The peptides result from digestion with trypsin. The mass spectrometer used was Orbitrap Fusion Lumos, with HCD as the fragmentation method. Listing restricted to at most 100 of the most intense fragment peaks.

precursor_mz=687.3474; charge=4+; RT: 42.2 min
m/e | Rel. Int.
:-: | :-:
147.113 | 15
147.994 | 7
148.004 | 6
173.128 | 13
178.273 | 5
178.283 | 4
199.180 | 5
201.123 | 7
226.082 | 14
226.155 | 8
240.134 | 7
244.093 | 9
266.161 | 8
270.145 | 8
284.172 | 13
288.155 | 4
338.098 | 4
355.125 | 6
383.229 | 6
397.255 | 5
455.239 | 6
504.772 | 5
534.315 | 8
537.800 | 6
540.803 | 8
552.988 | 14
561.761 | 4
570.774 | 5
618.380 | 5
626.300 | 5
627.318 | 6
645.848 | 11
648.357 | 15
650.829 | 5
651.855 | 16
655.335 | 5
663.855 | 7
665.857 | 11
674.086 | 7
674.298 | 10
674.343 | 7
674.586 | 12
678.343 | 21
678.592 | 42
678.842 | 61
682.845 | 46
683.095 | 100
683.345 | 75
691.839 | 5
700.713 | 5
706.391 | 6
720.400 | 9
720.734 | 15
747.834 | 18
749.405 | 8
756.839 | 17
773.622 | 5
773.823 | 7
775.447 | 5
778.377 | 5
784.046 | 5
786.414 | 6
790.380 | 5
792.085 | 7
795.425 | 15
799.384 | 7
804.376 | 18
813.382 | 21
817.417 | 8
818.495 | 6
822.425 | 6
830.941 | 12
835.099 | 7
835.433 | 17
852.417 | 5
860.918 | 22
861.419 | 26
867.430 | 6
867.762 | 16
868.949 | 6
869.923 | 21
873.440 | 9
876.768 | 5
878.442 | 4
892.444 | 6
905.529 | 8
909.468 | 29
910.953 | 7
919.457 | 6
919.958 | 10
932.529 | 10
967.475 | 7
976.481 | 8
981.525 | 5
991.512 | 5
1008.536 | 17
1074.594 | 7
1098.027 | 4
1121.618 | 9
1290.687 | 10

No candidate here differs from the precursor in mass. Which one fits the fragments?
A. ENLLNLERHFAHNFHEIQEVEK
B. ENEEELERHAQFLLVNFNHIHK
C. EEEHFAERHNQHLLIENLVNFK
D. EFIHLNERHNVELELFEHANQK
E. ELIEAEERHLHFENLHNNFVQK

It is B, ENEEELERHAQFLLVNFNHIHK. Matches (b and y ions) = 4 for A, 21 for B, 2 for C, 3 for D and 5 for E.

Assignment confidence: 99%
Peak labels:
147.113  y1
226.082  b2-H2O
244.093  b2
266.161  y2-H2O
284.172  y2
355.125  b3-H2O
397.255  y3
455.239  y7++
504.772  y8++
534.315  y4
648.357  y5
674.298  b11-H2O++
682.845  precursor-H2O++++
683.095  precursor-NH3++++
683.345  precursor-NH3++++ isotope
747.834  b12-H2O++
756.839  b12++
784.046  b19+++
792.085  y19+++
795.425  y6
804.376  b13-H2O++
813.382  b13++
835.099  y20+++
835.433  y20+++ isotope
860.918  b14-H2O++
861.419  b14-H2O++ isotope
867.430  b21+++
867.762  b21+++ isotope
869.923  b14++
892.444  y7-NH3
909.468  y7
919.457  b15++
919.958  b15++ isotope
967.475  b16-H2O++
976.481  b16++
991.512  y8-NH3
1008.536  y8
1098.027  b18-H2O++
1121.618  y9